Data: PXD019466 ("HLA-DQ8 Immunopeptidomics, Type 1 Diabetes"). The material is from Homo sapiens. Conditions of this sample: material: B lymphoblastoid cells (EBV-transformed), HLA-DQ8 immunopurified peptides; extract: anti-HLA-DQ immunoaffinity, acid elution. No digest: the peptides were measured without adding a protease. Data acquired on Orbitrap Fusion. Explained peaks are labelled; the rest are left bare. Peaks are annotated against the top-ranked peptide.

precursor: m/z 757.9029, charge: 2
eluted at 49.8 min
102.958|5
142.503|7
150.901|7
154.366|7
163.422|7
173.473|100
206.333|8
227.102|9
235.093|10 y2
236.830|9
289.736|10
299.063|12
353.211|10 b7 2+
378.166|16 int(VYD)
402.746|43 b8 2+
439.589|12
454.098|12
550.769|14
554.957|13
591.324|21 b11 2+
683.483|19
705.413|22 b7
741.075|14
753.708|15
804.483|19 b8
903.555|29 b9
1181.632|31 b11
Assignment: RGAHGIIVVYDVTD
ID confidence: 90%
Elemental formula: C67H107N19O21
Calculated monoisotopic mass: 1513.7889 Da
Share of listed intensity explained: 42%
Measured neutral mass: 1513.791 Da
Order not shown by the fragments: R1-I7, Y10-D11, T13-D14